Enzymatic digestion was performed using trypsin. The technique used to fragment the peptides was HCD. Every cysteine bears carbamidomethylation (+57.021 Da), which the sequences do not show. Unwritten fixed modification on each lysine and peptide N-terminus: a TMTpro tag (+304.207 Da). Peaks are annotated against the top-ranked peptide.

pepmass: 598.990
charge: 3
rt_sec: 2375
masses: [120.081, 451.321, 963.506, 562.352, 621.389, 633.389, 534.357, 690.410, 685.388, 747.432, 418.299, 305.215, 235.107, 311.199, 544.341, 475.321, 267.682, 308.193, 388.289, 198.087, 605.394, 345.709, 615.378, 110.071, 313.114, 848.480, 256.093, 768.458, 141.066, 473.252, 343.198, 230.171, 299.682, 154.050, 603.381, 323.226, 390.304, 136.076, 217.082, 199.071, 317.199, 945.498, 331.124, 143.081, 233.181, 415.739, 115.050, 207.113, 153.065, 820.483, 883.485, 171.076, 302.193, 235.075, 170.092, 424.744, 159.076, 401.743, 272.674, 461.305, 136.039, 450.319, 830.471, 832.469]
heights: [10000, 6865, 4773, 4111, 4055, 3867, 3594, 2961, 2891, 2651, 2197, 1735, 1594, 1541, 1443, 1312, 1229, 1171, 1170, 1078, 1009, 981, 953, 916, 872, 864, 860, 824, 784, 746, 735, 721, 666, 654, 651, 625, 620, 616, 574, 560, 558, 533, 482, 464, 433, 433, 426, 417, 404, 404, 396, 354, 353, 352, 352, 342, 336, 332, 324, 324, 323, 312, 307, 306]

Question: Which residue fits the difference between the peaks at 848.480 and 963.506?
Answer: With a residue mass of 115.027, aspartate (D) matches the gap of 115.026.

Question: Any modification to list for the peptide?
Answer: Reportable modification: yes; oxidation on M11.

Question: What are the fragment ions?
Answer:
451.321	y1+
299.682	y2++
685.388	y3+
343.198	y3++
418.299	b1+
475.321	b2+
562.352	b3+
633.389	b4+
690.410	b5+
747.432	b6+
848.480	b7+
963.506	b8+
267.682	y2-CH4SO++
621.389	y3-CH4SO+
311.199	y3-CH4SO++
768.458	y4-CH4SO+
883.485	y5-CH4SO+
544.341	b3-H2O+
615.378	b4-H2O+
830.471	b7-H2O+
945.498	b8-H2O+
390.304	a1+
534.357	a3+
605.394	a4+
820.483	a7+
115.050	internal GG
141.066	internal SA-H2O
159.076	internal SA
199.071	internal TD-H2O
207.113	internal FS-CO
217.082	internal TD
235.075	internal SM[+15.9949]
235.107	internal FS
331.124	internal GGTD
120.081	immonium F
305.215	whole tag

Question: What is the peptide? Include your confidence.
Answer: LGSAGGTDFSM[+15.9949]K
Certainty: almost certain, 99%

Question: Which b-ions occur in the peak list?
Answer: b1, b2, b3, b4, b5, b6, b7 and b8.

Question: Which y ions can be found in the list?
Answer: y1, y2 and y3.

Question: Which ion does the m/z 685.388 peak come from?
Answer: That peak, m/z 685.388, is y3+: the last 3 residues (SMK), charge 1+.